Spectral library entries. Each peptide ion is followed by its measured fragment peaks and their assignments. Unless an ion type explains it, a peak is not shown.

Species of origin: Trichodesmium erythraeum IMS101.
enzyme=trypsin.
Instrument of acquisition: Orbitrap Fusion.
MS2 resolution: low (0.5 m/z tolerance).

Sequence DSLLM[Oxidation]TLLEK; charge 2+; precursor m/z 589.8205
175.12 19 a(2)
185.03 19 b(2)-H2O
203.06 46 b(2)
276.17 42 y(2)
288.11 36 a(3)
316.12 45 b(3)
389.22 69 y(3)
390.15 25 y(3) 13C
429.15 28 b(4)
502.28 30 y(4)
603.30 89 y(5)
604.32 46 y(5) 13C
750.41 100 y(6)
751.38 31 y(6) 13C
863.48 45 y(7)
Match confidence: 99%

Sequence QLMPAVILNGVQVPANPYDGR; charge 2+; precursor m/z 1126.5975
214.21 19 a(2)
224.13 10 b(2)-H2O
232.18 38 y(2)
242.07 29 b(2)
356.22 12 b(3)-NH3
373.18 27 b(3)
453.21 14 b(4)-NH3
510.20 9 y(4)
513.28 8 a(5)
524.20 28 b(5)-NH3
589.32 8 y(5)-H2O
590.18 8 y(5)-NH3
607.27 41 y(5)
622.33 18 b(6)-H2O
623.24 19 b(6)-NH3
721.33 8 y(6)
736.49 12 b(7)-NH3
871.41 10 y(8)-H2O
872.35 13 y(8)-NH3
873.47 8 y(8)-NH3 13C
889.37 100 y(8)
988.42 8 y(9)
1053.60 7 y(20)-H2O++
1099.46 16 y(10)-NH3
1100.42 14 y(10)-NH3 13C
1116.51 16 y(10)
1117.48 19 precursor-H2O++
1215.54 11 y(11)
1272.60 32 y(12)
1273.65 11 y(12) 13C
1386.72 37 y(13)
1387.61 14 y(13) 13C
1499.71 28 y(14)
1500.73 25 y(14) 13C
1612.80 21 y(15)
1613.74 19 y(15) 13C
Match confidence: 99%